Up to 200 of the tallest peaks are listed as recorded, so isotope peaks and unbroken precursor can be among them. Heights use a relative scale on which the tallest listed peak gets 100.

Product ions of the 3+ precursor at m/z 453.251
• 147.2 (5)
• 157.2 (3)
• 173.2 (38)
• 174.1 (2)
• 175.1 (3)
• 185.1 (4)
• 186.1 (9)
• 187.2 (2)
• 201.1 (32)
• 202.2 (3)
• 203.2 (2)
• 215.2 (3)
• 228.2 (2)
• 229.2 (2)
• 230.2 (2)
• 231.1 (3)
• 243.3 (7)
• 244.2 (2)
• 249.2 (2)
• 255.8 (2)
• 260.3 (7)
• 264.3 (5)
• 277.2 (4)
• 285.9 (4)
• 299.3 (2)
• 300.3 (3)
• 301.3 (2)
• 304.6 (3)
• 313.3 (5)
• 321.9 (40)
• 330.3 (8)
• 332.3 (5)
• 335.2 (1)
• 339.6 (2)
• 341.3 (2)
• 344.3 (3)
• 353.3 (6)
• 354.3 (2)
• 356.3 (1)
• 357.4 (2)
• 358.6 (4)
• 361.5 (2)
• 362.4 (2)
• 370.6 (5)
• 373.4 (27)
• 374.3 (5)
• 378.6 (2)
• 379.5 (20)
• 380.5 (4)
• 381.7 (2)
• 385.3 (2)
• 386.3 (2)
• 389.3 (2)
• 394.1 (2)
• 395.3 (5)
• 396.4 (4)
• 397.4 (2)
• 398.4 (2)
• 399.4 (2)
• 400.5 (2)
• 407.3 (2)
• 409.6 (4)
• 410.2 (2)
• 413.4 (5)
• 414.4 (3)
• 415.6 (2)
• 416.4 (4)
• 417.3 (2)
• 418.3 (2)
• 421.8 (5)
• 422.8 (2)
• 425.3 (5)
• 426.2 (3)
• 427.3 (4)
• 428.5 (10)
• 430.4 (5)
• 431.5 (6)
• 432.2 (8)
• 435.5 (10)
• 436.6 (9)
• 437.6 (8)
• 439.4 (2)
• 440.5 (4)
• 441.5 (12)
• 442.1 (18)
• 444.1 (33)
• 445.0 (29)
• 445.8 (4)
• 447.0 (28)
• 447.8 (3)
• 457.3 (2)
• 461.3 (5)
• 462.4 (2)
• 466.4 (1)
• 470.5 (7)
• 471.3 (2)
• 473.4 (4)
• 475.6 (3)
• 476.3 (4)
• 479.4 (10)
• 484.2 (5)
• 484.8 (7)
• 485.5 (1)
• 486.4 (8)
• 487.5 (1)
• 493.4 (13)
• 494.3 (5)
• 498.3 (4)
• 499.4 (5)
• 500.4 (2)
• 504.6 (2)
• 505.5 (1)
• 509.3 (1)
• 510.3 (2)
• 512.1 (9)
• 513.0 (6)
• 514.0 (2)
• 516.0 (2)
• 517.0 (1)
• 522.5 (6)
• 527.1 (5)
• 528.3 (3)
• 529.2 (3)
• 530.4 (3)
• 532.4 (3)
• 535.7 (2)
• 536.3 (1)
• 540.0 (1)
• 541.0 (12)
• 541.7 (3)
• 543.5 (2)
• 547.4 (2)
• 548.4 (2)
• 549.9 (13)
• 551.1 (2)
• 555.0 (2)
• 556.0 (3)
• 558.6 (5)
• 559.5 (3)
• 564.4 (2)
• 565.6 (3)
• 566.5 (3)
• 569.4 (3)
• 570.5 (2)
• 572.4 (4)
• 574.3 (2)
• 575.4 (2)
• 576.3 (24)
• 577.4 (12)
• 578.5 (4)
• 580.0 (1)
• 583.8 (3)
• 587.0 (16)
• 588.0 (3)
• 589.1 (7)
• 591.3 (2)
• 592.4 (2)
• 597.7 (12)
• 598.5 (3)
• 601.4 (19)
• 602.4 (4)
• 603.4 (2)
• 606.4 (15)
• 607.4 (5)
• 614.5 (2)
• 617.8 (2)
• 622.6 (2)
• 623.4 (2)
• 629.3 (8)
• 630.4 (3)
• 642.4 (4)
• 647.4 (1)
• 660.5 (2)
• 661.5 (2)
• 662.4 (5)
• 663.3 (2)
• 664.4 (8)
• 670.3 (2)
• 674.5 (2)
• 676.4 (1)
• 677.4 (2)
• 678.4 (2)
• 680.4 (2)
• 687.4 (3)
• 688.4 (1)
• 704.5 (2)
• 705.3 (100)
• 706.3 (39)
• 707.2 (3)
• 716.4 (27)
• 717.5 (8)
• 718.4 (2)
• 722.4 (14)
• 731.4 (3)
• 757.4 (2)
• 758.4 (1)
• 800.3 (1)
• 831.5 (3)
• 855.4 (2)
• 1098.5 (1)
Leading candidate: GKLNNDDDILIK
Chance of being right: 99%
Competing matches: none in contention
Mods: none | Intensity explained: 22% | Backbone bonds with an ion: 9 of 11 | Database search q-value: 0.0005 | Residues whose order the peaks leave open: G1-K2, L3-N4
Peak labels: 147.2 = y1; 260.3 = y2; 373.4 = y3; 486.4 = y4; 601.4 = y5; 716.4 = y6; 831.5 = y7; 587.0 = y10++; 186.1 = b2; 413.4 = b4; 642.4 = b6; 321.9 = b6++; 379.5 = b7++; 493.4 = b9++; 549.9 = b10++; 606.4 = b11++; 541.0 = b10-H2O++; 374.3 = y3 iso1; 487.5 = y4 iso1; 602.4 = y5 iso1; 717.5 = y6 iso1

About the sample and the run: The origin of the sample is Magallana gigas. Digested with trypsin. Expect fragment mass errors of up to 0.5 m/z.